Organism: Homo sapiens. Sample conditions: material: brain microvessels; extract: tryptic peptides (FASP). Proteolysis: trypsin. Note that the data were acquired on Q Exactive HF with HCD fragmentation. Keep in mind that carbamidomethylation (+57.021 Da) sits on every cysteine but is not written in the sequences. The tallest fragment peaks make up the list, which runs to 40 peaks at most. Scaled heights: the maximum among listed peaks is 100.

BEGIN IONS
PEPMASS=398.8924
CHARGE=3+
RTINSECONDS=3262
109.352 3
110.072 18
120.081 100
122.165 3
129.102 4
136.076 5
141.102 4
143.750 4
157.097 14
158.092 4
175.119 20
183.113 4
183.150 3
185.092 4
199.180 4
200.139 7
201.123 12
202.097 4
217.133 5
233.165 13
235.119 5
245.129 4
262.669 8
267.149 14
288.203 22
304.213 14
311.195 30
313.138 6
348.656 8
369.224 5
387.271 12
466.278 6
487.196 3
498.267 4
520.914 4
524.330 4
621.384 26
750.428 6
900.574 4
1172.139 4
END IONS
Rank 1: SPFLEPHLVR (secure, 99%)
Chemical formula: C56H87N15O14 | Monoisotopic mass: 1193.6557 Da | Backbone bonds with an ion: 6 of 9 | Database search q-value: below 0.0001 | Taxon: Homo sapiens | Neutral mass: 1193.655 Da
Annotation:
| m/z | ion |
|---|---|
| 120.081 | F immonium |
| 311.195 | y5(2+) |
| 621.384 | y5 |
| 175.119 | y1 |
| 110.072 | H immonium |
| 157.097 | a2 |
| 387.271 | y3 |
| 262.669 | y4(2+) |
| 750.428 | y6 |
| 217.133 | int(PF-CO) |
| 235.119 | int(PH) |
| 245.129 | int(PF) |
| 158.092 | y1-NH3 |
| 185.092 | b2 |
| 524.330 | y4 |